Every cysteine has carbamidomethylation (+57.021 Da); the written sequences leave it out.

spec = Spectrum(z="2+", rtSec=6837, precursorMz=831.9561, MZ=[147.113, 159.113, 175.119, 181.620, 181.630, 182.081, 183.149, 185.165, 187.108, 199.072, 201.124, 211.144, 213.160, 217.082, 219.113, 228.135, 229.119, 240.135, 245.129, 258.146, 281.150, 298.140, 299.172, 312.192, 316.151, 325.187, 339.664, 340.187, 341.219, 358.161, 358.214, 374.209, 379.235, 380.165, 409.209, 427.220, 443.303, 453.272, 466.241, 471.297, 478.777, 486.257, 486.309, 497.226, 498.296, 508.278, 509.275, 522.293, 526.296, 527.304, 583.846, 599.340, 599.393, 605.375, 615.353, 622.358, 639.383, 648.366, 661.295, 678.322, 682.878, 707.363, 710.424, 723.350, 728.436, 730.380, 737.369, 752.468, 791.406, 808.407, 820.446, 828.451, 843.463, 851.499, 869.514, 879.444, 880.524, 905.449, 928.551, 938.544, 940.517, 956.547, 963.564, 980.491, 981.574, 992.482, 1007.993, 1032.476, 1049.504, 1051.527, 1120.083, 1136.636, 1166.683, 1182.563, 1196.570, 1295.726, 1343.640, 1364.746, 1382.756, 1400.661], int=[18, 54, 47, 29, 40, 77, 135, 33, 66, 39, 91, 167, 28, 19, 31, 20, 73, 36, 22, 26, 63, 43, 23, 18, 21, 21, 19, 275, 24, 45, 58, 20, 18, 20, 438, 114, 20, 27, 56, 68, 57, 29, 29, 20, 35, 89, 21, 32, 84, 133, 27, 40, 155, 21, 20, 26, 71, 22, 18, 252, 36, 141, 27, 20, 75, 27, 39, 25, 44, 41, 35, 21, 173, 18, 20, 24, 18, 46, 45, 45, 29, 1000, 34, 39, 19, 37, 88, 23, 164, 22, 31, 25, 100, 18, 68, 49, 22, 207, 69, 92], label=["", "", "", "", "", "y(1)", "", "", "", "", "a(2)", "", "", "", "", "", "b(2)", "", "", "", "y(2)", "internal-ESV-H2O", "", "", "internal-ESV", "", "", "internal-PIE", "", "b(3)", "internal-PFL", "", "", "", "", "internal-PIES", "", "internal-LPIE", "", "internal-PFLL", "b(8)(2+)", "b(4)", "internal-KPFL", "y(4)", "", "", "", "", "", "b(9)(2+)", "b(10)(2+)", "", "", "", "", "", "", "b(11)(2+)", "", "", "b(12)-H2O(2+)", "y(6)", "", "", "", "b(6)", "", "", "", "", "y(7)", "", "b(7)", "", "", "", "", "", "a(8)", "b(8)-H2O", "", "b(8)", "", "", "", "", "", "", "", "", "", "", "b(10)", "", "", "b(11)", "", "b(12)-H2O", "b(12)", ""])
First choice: DLEKPFLLPIESVY
Confidence: 99%
Elemental formula: C80H123N15O23; Theoretical neutral mass: 1661.8916 Da; Bonds covered: 11 of 13

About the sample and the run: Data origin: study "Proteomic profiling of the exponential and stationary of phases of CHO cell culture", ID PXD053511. organism=Cricetulus griseus. Enzyme: trypsin. Spectra from Orbitrap Eclipse, fragmentation method HCD.